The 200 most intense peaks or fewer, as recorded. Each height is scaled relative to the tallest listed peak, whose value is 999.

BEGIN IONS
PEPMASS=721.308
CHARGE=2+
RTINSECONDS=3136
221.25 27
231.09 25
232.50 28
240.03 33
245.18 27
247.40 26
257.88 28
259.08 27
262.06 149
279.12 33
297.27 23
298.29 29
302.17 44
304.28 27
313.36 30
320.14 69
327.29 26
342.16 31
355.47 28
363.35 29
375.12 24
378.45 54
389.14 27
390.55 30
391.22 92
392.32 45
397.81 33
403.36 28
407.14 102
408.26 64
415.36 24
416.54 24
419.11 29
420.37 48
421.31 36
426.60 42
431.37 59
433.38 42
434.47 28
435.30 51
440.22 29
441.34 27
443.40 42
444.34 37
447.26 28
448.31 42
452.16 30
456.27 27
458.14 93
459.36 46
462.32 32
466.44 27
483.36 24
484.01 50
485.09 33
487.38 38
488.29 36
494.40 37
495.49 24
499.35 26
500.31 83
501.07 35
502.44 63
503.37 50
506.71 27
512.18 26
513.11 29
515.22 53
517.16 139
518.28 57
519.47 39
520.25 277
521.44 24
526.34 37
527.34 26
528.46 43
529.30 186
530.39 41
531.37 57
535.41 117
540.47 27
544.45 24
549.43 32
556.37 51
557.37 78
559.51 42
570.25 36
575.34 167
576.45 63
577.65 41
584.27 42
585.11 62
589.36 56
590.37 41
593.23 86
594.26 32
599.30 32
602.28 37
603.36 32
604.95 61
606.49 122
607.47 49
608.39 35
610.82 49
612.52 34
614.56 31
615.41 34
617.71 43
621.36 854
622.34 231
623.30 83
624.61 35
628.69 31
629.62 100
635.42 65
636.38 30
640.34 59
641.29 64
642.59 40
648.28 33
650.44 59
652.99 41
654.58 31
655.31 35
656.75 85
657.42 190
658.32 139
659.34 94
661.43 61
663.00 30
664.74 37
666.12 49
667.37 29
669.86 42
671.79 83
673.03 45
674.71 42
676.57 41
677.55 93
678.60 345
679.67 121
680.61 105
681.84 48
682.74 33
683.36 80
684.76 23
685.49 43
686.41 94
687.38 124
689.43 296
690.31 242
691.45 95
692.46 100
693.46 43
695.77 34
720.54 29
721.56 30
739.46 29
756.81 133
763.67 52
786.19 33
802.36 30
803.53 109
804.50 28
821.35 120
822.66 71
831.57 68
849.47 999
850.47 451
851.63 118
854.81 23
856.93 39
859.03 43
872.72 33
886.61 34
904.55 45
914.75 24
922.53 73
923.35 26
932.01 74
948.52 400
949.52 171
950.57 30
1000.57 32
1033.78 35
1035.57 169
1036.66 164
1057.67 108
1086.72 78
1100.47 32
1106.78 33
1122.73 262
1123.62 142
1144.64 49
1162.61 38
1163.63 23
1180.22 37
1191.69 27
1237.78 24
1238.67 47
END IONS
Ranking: {"M(+15.99)GDSSVEVTEESR": 0.99}
Modifications: oxidation on M1; Chemical formula: C55H92N16O27S; Calculated mass: 1440.6039 Da; Explained intensity: 35%; Cleavages seen: 8 of 12; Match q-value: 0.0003; Neutral mass: 1440.601 Da; Order not fixed by the main ion series: M1-D3, E7-V8, S12-R13
Identified fragments:
262.06  y2
302.17  b3-H2O
320.14  b3
389.14  b4-H2O
391.22  y3
407.14  b4
520.25  y4
521.44  y4+i
575.34  b6-H2O
576.45  b6-H2O+i
593.23  b6
594.26  b6+i
621.36  y5
622.34  y5+i
821.35  b8
849.47  y7
850.47  y7+i
922.53  b9
923.35  b9+i
948.52  y8
949.52  y8+i
1035.57  y9
1122.73  y10
1123.62  y10+i

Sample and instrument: The study's record names Triticum aestivum and [Pennisetum] glaucum subsp. monodii. Sample details: extract: total protein, SDS-PAGE pre-fractionated, in-gel tryptic digest. Digestion: trypsin. The instrument was LTQ Orbitrap Elite, and the fragmentation method was CID. MS2 resolution: low (0.5 m/z tolerance).